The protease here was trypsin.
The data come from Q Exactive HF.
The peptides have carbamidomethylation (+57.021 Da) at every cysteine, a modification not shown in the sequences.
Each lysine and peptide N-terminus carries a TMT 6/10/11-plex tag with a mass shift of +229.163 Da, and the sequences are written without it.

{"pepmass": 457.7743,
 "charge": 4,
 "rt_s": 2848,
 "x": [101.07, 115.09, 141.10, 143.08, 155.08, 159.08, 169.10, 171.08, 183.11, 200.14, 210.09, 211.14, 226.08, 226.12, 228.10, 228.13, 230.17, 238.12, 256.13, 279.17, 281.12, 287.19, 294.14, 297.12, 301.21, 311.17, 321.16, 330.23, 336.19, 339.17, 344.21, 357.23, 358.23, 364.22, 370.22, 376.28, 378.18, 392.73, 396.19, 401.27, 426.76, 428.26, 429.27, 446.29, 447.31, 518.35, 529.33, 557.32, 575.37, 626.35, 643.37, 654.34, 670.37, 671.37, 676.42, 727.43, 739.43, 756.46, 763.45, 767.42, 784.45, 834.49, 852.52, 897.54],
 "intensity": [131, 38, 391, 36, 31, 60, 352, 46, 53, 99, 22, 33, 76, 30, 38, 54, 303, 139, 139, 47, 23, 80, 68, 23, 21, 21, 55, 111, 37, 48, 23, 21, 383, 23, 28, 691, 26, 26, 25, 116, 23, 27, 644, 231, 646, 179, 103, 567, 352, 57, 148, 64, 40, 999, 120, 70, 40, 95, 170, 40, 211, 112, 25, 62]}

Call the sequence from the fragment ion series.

Charge 4+ and m/z 457.7743 put the neutral mass of the precursor at 1827.068 Da.

y ladder as read from the C-terminus, with water plus a proton (19.018) as the base:
y1 376.28: +357.26 = K(+229.16)
y2 447.31: +71.03 = A
y3 518.35: +71.04 = A
y4 575.37: +57.02 = G
y5 676.42: +101.05 = T
y6 763.45: +87.03 = S
y7 834.49: +71.04 = A
From the last y ion to the intact peptide (MH+): 993.59 = a gap, not read here

b ladder, read from the N-terminal end, beginning with a proton (1.007):
b1 287.19: +286.18 = G with the terminal +229.16
b2 358.23: +71.04 = A
b3 429.27: +71.04 = A
b4 557.32: +128.05 = Q
b5 671.37: +114.05 = N
b6 784.45: +113.08 = L/I
b7 897.54: +113.09 = L/I

b 897.54 plus y 834.49 differs from the neutral mass plus two protons by 97.05 = P

The match is the peptide GAAQNIIPASTGAAK. Its calculated mass is 1827.062 Da. Telling L from I takes more than these masses.

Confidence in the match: 0.99
Matched peaks:
* 101.07 = immonium Q
* 115.09 = internal AA-CO
* 141.10 = internal PA-CO
* 143.08 = internal AA
* 159.08 = internal AS
* 169.10 = internal PA
* 200.14 = internal NI-CO
* 211.14 = internal IP
* 228.13 = internal NI
* 230.17 = tag ion
* 238.12 = internal PAS-H2O
* 256.13 = internal PAS
* 287.19 = b1
* 330.23 = a2
* 358.23 = b2
* 376.28 = y1
* 401.27 = a3
* 429.27 = b3
* 447.31 = y2
* 518.35 = y3
* 529.33 = a4
* 557.32 = b4
* 575.37 = y4
* 643.37 = a5
* 654.34 = b5-NH3
* 671.37 = b5
* 676.42 = y5
* 756.46 = a6
* 763.45 = y6
* 767.42 = b6-NH3
* 784.45 = b6
* 834.49 = y7
* 897.54 = b7